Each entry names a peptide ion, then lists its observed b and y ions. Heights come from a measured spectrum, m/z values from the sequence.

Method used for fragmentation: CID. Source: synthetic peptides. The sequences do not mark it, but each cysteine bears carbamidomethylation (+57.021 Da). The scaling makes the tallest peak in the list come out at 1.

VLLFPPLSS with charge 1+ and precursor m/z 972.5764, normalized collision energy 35
403.219; 0.030 <y4>
500.271; 1.000 <y5>
570.365; 0.020 <b5>
647.340; 0.210 <y6>
760.424; 0.050 <y7>
780.502; 0.170 <b7>
867.534; 0.330 <b8>

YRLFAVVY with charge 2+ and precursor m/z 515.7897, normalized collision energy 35
182.081; 0.500 <y1>
281.150; 0.530 <y2>
320.172; 0.020 <b2>
326.184; 0.010 <b5++>
375.719; 0.060 <b6++>
380.218; 0.040 <y3>
425.253; 0.750 <b7++>
433.256; 0.030 <b3>
434.258; 0.030 <y7++>
451.255; 0.040 <y4>
580.324; 0.050 <b4>
598.324; 0.010 <y5>
651.361; 0.060 <b5>
711.408; 0.020 <y6>
750.430; 0.810 <b6>
849.498; 1.000 <b7>

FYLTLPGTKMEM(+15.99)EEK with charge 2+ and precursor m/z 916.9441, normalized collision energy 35
276.155; 0.010 <y2>
311.139; 0.060 <b2>
405.198; 0.010 <y3>
424.223; 0.040 <b3>
521.233; 0.010 <y8++>
525.271; 0.060 <b4>
552.233; 0.030 <y4>
598.270; 0.060 <y10++>
638.355; 0.080 <b5>
641.331; 0.010 <b11++>
654.812; 0.040 <y11++>
681.276; 0.020 <y5>
705.336; 0.070 <y12++>
714.849; 0.020 <b12++>
735.408; 0.020 <b6>
761.878; 0.120 <y13++>
779.370; 0.020 <b13++>
812.316; 0.040 <y6>
843.891; 0.040 <b14++>
893.477; 0.030 <b8>
940.411; 0.030 <y7>
1041.459; 0.020 <y8>
1098.481; 0.040 <y9>
1152.612; 0.020 <b10>
1195.533; 1.000 <y10>
1281.655; 0.030 <b11>
1308.617; 0.090 <y11>
1409.665; 0.040 <y12>
1522.749; 0.010 <y13>
1557.733; 0.030 <b13>
1686.775; 0.020 <b14>

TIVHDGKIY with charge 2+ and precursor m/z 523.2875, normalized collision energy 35
182.081; 0.317 <y1>
215.139; 0.048 <b2>
295.165; 0.159 <y2>
376.208; 0.095 <b7++>
423.260; 0.032 <y3>
432.751; 1.000 <b8++>
751.410; 0.365 <b7>
864.494; 0.730 <b8>

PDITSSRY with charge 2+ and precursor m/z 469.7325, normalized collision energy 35
182.081; 0.020 <y1>
213.087; 0.720 <b2>
326.171; 0.300 <b3>
338.182; 0.020 <y2>
379.196; 0.180 <b7++>
425.214; 0.120 <y3>
427.219; 0.130 <b4>
512.246; 0.510 <y4>
514.251; 0.020 <b5>
613.294; 1.000 <y5>
726.378; 0.640 <y6>
757.384; 0.020 <b7>
841.405; 0.220 <y7>

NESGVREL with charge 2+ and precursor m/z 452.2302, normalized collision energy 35
244.093; 0.450 <b2>
261.145; 0.010 <y2>
331.125; 0.090 <b3>
386.683; 0.100 <b7++>
388.146; 0.050 <b4>
395.209; 0.030 <y7++>
417.246; 0.170 <y3>
487.215; 0.070 <b5>
516.314; 0.080 <y4>
573.336; 0.280 <y5>
643.316; 0.060 <b6>
660.367; 1.000 <y6>
772.358; 0.060 <b7>